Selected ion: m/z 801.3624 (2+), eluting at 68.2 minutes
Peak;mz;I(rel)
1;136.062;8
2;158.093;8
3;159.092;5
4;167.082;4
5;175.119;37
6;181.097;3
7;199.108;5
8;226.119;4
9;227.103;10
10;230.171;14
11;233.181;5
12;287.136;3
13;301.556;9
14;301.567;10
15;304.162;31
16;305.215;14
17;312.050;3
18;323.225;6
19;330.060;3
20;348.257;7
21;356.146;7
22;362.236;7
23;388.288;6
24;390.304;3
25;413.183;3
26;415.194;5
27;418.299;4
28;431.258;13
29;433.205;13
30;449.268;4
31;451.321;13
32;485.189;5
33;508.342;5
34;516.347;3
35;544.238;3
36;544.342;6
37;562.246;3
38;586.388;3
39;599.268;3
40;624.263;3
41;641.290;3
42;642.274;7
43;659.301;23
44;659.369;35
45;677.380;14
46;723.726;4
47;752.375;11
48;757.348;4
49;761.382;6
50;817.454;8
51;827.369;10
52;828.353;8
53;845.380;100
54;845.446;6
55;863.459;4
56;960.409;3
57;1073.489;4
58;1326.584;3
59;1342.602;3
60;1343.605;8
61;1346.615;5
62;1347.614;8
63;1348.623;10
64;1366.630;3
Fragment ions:
ion	m/z
y1	175.119
y2	304.162
y3	433.205
y4	562.246
y5	659.301
y6	845.380
y7	960.409
y8	1073.489
b1	362.236
b4	757.348
y1-NH3	158.093
y2-NH3	287.136
y3-H2O	415.194
y4-H2O	544.238
y5-H2O	641.290
y5-NH3	642.274
y6-H2O	827.369
y6-NH3	828.353
b2-H3PO4	431.258
b3-H3PO4	544.342
b4-H3PO4	659.369
b5-H3PO4	845.446
parent-H3PO4++	752.375
int(PE-CO)	199.108
int(PE)	227.103
int(PEE)	356.146
int(WPE)	413.183
int(PEEE)	485.189
imm. W	159.092
cleaved tag	305.215
Peptide call: (tmtpro)-GS(ph)LDWPEEER
Estimated confidence: high
Elemental formula: C60[13C]7H102N15[15N]2O26P
Precursor mass error: +0.5 ppm
Intensity explained: 67%
Bonds covered: 9 of 9
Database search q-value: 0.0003
From protein: Centrosomal protein of 170 kDa protein B (Cep170b, Q80U49)
Location: 1031-1040
Protein's organism: Mus musculus

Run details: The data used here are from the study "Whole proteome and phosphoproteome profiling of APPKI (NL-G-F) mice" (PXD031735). The biological material was derived from Mus musculus. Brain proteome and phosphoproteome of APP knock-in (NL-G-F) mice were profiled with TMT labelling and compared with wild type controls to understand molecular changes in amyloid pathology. Peptides were produced with trypsin as the protease. Setup: Q Exactive HF, HCD.